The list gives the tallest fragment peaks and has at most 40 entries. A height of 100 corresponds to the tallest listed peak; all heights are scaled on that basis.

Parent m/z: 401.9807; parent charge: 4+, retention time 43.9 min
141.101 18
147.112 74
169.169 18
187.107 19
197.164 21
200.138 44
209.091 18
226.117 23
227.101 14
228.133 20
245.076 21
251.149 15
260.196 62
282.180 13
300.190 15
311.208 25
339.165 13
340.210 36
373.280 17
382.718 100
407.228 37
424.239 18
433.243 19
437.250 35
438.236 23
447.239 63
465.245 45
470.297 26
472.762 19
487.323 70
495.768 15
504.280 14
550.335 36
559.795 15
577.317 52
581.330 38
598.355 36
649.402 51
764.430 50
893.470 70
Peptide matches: {"LK(+58.01)HLVDEPQNLIK": "fair"}
Neutral mass: 1603.894 Da
Ion assignments: 147.112 = y1, 260.196 = y2, 373.280 = y3, 487.323 = y4, 300.190 = b2, 437.250 = b3, 550.335 = b4, 649.402 = b5, 764.430 = b6, 382.718 = b6^2, 893.470 = b7, 447.239 = b7^2, 495.768 = b8^2, 559.795 = b9^2, 470.297 = y4-NH3, 598.355 = y5-NH3, 282.180 = b2-H2O, 438.236 = b7-H2O^2, 200.138 = internal NL-CO, 209.091 = internal EP-H2O, 226.117 = internal PQ, 227.101 = internal EP, 228.133 = internal NL, 245.076 = internal DE, 251.149 = internal HL, 465.245 = internal HLVD

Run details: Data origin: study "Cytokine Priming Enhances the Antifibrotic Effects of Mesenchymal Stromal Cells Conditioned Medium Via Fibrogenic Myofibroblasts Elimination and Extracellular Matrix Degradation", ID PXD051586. Species sampled: Homo sapiens. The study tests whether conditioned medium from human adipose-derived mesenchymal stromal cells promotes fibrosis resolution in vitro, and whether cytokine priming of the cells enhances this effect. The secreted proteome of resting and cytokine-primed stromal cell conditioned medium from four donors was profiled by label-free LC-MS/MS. Peptides were produced with trypsin as the protease. Instrument = Orbitrap Fusion.